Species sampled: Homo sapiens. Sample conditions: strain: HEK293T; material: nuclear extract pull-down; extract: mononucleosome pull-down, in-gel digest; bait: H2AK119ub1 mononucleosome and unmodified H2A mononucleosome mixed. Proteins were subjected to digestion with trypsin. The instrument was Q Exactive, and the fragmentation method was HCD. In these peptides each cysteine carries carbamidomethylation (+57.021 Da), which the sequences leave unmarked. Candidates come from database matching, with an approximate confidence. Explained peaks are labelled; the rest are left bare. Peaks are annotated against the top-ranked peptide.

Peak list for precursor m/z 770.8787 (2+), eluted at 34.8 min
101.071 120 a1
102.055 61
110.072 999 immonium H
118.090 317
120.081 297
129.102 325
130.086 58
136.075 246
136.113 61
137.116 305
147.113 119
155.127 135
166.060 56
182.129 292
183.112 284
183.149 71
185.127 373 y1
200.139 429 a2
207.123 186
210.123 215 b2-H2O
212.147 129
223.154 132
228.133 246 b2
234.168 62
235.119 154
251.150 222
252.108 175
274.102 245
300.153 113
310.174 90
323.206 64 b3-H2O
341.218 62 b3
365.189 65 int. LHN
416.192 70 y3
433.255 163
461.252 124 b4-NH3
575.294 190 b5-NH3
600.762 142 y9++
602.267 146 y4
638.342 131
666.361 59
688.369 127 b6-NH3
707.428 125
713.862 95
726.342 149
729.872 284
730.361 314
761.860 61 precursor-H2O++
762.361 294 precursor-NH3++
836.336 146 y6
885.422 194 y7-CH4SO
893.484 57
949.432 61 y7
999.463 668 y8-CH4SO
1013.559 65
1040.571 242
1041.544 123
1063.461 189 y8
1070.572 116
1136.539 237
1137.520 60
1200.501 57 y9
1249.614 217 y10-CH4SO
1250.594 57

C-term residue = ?
Arginine (R)

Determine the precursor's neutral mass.
The neutral mass is 1539.743 Da, from (m/z − 1.00728) × 2.

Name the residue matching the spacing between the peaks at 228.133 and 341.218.
The gap is 113.085, which matches leucine or isoleucine (L/I), residue mass 113.084.

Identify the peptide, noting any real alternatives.
1. QVLHNLSM[Oxidation]WCAR[Label:13C(6)15N(4)] (90%)

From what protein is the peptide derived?
Replication factor C subunit 1 (RFC1, P35251), residues 813 to 824.

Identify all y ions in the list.
y1, y3, y4, y6, y7, y8 and y9.